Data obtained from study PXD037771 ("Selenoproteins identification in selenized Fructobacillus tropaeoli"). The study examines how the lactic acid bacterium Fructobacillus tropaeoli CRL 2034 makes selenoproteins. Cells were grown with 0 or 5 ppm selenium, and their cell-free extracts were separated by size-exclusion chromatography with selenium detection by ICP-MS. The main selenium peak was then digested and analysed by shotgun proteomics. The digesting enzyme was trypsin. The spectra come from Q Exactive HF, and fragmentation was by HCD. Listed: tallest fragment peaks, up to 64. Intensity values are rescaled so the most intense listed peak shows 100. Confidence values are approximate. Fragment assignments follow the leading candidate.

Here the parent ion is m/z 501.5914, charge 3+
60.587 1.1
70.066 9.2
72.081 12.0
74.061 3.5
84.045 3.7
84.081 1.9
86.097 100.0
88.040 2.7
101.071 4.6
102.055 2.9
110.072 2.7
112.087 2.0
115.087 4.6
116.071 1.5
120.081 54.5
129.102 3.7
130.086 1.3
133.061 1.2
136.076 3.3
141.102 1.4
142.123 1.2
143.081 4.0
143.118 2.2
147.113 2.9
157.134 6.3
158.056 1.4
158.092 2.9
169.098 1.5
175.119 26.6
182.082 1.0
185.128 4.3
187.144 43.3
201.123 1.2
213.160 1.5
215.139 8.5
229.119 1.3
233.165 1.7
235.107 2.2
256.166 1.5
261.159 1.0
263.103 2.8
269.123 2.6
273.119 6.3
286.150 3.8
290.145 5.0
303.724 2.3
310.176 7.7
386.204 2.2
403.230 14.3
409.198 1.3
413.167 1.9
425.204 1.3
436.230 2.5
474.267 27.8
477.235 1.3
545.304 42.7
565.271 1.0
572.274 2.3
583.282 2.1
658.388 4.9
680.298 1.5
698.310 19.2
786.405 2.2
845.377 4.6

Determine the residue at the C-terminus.
R, that is, arginine.

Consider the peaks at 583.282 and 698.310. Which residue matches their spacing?
The gap is 115.028, which matches aspartate (D), residue mass 115.027.

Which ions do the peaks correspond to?
y1 175.12; y2 290.15; y3 403.23; y4 474.27; y5 545.30; y6 658.39; b2 286.15; b5 583.28; b6 698.31; b7 845.38; y1-NH3 158.09; y2-NH3 273.12; y3-NH3 386.20; b2-NH3 269.12; b4-H2O 436.23; b5-H2O 565.27; b6-H2O 680.30; a1 102.06; internal AA-CO 115.09; internal PA-CO 141.10; internal AA 143.08; internal LA-CO 157.13; internal PA 169.10; internal LA 185.13; internal ID-CO 201.12; internal ID 229.12; internal FL-CO 233.17; internal DF-CO 235.11; internal LAA 256.17; internal FL 261.16; internal DF 263.10; internal PAED 413.17; imm P 70.07; imm E-H2O 84.05; imm L/I 86.10; imm D 88.04; imm R-NH3 112.09; imm F 120.08

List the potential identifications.
1) ERPAEDFLAAIDR (99%)

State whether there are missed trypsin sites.
No, none.

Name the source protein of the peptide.
bis(5'-nucleosyl)-tetraphosphatase (symmetrical) (FTRO_0060270, A0A3F3H090), residues 60 to 72.

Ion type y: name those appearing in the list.
y1, y2, y3, y4, y5 and y6.

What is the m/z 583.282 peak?
That peak, m/z 583.282, is b5: the first 5 residues (ERPAE), charge 1+.